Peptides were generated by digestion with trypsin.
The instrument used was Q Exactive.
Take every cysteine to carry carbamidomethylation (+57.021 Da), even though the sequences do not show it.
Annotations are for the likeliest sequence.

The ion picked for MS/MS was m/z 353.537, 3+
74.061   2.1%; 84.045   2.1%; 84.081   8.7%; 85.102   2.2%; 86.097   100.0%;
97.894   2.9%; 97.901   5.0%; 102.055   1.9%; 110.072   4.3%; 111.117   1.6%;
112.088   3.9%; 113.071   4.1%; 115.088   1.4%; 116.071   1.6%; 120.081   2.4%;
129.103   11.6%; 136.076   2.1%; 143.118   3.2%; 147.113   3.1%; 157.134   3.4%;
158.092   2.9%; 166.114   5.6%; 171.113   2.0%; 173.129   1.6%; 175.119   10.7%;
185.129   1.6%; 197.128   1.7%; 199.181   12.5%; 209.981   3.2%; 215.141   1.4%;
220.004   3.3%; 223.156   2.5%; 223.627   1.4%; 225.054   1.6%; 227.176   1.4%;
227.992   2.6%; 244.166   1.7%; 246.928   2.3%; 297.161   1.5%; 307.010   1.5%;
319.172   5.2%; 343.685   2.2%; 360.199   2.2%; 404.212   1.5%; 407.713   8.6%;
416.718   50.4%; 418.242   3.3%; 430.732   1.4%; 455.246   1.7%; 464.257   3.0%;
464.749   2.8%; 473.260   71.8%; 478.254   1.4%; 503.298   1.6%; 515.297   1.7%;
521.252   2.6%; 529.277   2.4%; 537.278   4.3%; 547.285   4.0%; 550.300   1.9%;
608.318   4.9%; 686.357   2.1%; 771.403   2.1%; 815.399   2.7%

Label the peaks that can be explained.
175.119 -> y(1); 319.172 -> y(3); 418.242 -> y(4); 547.285 -> y(5); 416.718 -> y(7)(2+); 473.260 -> y(8)(2+); 227.176 -> b(2); 158.092 -> y(1)-NH3; 529.277 -> y(5)-H2O; 686.357 -> y(6)-NH3; 343.685 -> y(6)-NH3(2+); 815.399 -> y(7)-NH3; 407.713 -> y(7)-H2O(2+); 464.257 -> y(8)-H2O(2+); 464.749 -> y(8)-NH3(2+); 199.181 -> a(2); 84.045 -> immonium E-H2O; 86.097 -> immonium L/I; 102.055 -> immonium E; 112.088 -> immonium R-NH3

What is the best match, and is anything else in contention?
IIEREVGSR (confidence 0.99)

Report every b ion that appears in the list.
b2.

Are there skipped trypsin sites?
Missed cleavages: 1; C-terminal to R4.

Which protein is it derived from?
DEAD-box ATP-dependent RNA helicase 53, mitochondrial (RH53, Q9LUW5), residues 462 to 470 (shared; other genes: 2).

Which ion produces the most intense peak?
The ion observed at m/z 86.097 is immonium L/I. It represents the immonium ion of leucine or isoleucine.